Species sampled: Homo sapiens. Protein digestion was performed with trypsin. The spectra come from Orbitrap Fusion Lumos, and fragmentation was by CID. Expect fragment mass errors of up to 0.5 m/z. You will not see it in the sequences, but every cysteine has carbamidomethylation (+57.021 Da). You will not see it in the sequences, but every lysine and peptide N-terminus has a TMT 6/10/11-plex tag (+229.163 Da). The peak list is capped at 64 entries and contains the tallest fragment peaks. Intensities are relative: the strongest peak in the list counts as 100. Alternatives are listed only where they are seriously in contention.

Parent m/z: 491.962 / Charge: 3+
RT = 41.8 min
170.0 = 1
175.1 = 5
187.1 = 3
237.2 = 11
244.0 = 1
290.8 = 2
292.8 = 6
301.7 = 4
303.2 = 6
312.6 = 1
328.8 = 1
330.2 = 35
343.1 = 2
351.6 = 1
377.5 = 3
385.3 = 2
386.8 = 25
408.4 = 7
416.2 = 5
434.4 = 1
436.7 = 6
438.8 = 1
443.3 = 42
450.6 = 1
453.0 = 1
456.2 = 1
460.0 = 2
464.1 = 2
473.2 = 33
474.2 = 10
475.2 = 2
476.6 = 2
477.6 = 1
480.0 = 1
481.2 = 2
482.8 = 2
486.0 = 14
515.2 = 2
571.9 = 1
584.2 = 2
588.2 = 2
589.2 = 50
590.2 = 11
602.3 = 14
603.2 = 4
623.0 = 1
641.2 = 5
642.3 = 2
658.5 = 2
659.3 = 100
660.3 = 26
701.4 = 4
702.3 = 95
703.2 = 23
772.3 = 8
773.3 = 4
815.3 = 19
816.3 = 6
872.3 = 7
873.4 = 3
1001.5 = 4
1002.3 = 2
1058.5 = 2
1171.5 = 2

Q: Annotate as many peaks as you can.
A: 175.1: y1 +R | 702.3: y4 +GKL | 815.3: y5 +I | 408.4: y5++ | 436.7: y6++ +G | 1001.5: y7 +E | 416.2: b2 +AD | 473.2: b3 +G | 237.2: b3++ | 602.3: b4 +E | 659.3: b5 +G | 330.2: b5++ | 772.3: b6 +I | 386.8: b6++ | 486.0: precursor-H2O+++ | 474.2: b3 M+1 | 603.2: b4 M+1 | 660.3: b5 M+1 | 703.2: y4 M+1 | 773.3: b6 M+1 | 816.3: y5 M+1 | 1002.3: y7 M+1

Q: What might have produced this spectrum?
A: ADGEGIGKLR (0.90)

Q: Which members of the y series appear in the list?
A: y1, y4, y5, y6 and y7.

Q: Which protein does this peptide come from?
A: Protein fantom (RPGRIP1L, Q68CZ1), residues 1284 to 1293.